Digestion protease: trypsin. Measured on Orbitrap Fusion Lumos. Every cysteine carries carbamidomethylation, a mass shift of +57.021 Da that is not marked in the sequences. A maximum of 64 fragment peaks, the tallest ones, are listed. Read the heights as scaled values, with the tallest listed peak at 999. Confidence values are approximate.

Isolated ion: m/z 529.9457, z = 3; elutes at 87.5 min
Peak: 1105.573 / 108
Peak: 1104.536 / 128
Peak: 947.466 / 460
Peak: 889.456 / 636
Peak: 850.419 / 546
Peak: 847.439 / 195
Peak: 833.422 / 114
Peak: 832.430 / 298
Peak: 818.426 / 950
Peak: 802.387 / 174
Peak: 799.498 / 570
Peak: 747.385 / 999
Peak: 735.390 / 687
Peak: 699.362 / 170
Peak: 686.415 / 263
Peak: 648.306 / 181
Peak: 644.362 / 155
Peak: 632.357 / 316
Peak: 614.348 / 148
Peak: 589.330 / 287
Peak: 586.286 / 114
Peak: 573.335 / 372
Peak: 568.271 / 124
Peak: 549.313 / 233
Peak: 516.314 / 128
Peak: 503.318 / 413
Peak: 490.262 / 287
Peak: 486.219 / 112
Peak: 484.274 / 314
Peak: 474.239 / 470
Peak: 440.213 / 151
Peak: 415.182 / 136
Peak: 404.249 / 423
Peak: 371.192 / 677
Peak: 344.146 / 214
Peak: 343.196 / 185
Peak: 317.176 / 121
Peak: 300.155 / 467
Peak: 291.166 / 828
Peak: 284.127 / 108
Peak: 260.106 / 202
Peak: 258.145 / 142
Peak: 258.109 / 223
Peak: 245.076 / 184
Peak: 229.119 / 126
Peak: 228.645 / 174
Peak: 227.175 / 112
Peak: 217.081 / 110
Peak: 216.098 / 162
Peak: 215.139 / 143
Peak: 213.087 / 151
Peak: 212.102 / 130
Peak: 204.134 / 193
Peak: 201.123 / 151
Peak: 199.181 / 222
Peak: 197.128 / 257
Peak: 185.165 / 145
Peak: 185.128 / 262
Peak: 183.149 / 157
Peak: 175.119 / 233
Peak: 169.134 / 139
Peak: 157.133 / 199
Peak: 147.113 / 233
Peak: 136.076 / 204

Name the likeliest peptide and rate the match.
IADAISQAADEVISGK
Probability correct: 0.99

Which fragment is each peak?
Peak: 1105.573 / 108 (?)
Peak: 1104.536 / 128 (?)
Peak: 947.466 / 460 (?)
Peak: 889.456 / 636 (y9)
Peak: 850.419 / 546 (?)
Peak: 847.439 / 195 (?)
Peak: 833.422 / 114 (?)
Peak: 832.430 / 298 (?)
Peak: 818.426 / 950 (y8)
Peak: 802.387 / 174 (?)
Peak: 799.498 / 570 (?)
Peak: 747.385 / 999 (y7)
Peak: 735.390 / 687 (?)
Peak: 699.362 / 170 (b7)
Peak: 686.415 / 263 (?)
Peak: 648.306 / 181 (?)
Peak: 644.362 / 155 (?)
Peak: 632.357 / 316 (y6)
Peak: 614.348 / 148 (y6-H2O)
Peak: 589.330 / 287 (?)
Peak: 586.286 / 114 (?)
Peak: 573.335 / 372 (?)
Peak: 568.271 / 124 (?)
Peak: 549.313 / 233 (?)
Peak: 516.314 / 128 (?)
Peak: 503.318 / 413 (y5)
Peak: 490.262 / 287 (?)
Peak: 486.219 / 112 (?)
Peak: 484.274 / 314 (b5)
Peak: 474.239 / 470 (?)
Peak: 440.213 / 151 (?)
Peak: 415.182 / 136 (internal ADEV)
Peak: 404.249 / 423 (y4)
Peak: 371.192 / 677 (b4)
Peak: 344.146 / 214 (internal DEV)
Peak: 343.196 / 185 (a4)
Peak: 317.176 / 121 (?)
Peak: 300.155 / 467 (b3)
Peak: 291.166 / 828 (y3)
Peak: 284.127 / 108 (?)
Peak: 260.106 / 202 (?)
Peak: 258.145 / 142 (internal ISG)
Peak: 258.109 / 223 (internal ADA)
Peak: 245.076 / 184 (internal DE)
Peak: 229.119 / 126 (internal EV)
Peak: 228.645 / 174 (?)
Peak: 227.175 / 112 (?)
Peak: 217.081 / 110 (internal DE-CO)
Peak: 216.098 / 162 (internal SQ)
Peak: 215.139 / 143 (?)
Peak: 213.087 / 151 (?)
Peak: 212.102 / 130 (?)
Peak: 204.134 / 193 (y2)
Peak: 201.123 / 151 (internal IS)
Peak: 199.181 / 222 (?)
Peak: 197.128 / 257 (?)
Peak: 185.165 / 145 (?)
Peak: 185.128 / 262 (b2)
Peak: 183.149 / 157 (?)
Peak: 175.119 / 233 (?)
Peak: 169.134 / 139 (?)
Peak: 157.133 / 199 (a2)
Peak: 147.113 / 233 (y1)
Peak: 136.076 / 204 (?)
Probably mixed in: IPDWFLNR [z=2] - y1 175.12, y4 549.31, y5 735.39, y6 850.42, y7 947.47